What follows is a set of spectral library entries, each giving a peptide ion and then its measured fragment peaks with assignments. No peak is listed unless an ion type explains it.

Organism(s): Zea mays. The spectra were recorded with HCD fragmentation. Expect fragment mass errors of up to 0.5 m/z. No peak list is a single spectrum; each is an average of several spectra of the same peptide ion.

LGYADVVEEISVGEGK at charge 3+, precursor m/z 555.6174
[143.09] 11 [a2] / [147.08] 15 [y1] / [171.10] 18 [b2] / [186.08] 12 [y2-H2O] / [204.12] 41 [y2]
[315.12] 12 [y3-H2O] / [333.10] 12 [y3] / [390.11] 81 [y4] / [391.09] 21 [y4 isotope] / [489.14] 32 [y5 or b9 2+]
[520.23] 20 [b5] / [576.21] 100 [y6] / [577.27] 34 [y6 isotope] / [591.26] 14 [a6] / [619.23] 30 [b6]
[620.28] 11 [b6 isotope] / [689.32] 34 [y7] / [718.39] 14 [b7] / [818.42] 26 [y8] / [819.46] 11 [y8 isotope]
[947.40] 35 [y9] / [948.46] 18 [y9 isotope]
Est. probability: 99%